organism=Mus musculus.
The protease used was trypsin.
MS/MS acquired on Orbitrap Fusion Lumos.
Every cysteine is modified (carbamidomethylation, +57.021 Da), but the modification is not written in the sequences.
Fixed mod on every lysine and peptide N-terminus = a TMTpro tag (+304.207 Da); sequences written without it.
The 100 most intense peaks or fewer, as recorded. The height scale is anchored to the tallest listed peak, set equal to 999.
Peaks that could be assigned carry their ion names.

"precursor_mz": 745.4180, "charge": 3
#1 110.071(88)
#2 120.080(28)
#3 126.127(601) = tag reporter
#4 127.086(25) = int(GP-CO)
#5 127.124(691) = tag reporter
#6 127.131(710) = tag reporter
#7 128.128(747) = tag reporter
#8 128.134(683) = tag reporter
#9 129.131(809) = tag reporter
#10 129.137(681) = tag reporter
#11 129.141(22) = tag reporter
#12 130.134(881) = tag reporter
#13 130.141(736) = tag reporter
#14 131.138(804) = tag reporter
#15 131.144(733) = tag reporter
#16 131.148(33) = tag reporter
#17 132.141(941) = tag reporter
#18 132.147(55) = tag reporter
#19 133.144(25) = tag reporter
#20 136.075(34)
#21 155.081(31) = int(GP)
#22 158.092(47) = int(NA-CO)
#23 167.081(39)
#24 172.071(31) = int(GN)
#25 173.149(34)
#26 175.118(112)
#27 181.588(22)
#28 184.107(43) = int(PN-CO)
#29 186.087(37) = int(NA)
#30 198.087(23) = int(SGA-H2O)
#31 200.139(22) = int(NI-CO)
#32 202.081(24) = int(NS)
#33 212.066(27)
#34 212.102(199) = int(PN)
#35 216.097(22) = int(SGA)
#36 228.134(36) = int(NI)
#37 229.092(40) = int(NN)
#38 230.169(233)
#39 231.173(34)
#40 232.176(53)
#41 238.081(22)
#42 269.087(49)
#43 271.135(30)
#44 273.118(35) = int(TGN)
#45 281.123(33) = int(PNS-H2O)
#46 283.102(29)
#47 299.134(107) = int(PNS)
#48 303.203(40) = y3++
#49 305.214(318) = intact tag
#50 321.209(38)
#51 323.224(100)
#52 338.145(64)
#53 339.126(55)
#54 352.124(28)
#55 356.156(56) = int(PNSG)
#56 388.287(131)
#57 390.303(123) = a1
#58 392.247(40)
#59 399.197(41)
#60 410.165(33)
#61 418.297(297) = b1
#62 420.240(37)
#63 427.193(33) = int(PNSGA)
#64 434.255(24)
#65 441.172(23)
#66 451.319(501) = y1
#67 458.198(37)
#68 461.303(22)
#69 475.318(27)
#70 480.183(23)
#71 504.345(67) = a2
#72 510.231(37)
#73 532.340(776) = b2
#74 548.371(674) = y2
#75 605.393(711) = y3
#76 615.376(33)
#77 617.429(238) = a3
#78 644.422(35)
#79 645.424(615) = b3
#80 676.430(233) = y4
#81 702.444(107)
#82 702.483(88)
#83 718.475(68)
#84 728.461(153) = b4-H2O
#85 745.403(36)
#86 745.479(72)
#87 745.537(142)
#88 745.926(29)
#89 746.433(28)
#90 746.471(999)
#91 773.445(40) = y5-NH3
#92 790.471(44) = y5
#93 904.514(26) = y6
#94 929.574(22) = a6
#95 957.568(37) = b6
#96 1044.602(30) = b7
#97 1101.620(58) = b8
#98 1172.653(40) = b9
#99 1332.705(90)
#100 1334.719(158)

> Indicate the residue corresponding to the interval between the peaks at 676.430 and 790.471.
The residue matching the gap of 114.041 is asparagine (N), residue mass 114.043.

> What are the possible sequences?
LNITPNSGATGNNAGPK [99%]

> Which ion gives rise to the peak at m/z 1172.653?
m/z 1172.653 is labelled b9, which refers to the first 9 residues (LNITPNSGA), charge 1+.

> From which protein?
Protein NDRG1 (Ndrg1, Q62433), residues 372 to 388.